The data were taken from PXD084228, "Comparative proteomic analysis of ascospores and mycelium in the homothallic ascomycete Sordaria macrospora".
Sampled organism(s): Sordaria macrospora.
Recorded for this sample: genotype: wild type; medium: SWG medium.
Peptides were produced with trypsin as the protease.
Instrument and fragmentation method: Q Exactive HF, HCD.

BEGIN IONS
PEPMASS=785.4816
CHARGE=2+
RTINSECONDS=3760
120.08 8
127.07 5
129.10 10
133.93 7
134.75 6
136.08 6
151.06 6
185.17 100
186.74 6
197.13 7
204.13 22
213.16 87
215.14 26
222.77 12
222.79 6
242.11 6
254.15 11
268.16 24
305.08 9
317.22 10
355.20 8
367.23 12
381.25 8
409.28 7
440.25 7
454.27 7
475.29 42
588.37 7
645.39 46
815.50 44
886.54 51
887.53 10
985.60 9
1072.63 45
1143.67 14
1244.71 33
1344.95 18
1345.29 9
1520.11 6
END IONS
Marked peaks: 204.13 is y2 +GK | 317.22 is y3 +I | 475.29 is y5 +GT | 588.37 is y6 +I | 645.39 is y7 +G | 815.50 is y9 +GL | 886.54 is y10 +A | 985.60 is y11 +V | 1072.63 is y12 +S | 1143.67 is y13 +A | 1244.71 is y14 +T | 213.16 is b2 +VI | 129.10 is y1-H2O | 409.28 is b4-H2O | 185.17 is a2 | 197.13 is int IT-H2O | 215.14 is int IT
Best match: VIITASVAGLGIGTIGK 99%
Modifications: none
Elemental formula: C71H128N18O21
Calculated mass: 1568.9501 Da
Intensity explained: 74%
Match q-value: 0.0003
Protein match: NADPH-dependent beta-ketoacyl reductase (RhlG) (SMACR_02554, A0A8S8ZGK9)
Position in protein: 158-174
Organism: Sordaria macrospora
Measured neutral mass: 1568.949 Da
Order taken from the database: V1-I2, G9-L10, G13-T14, G16-K17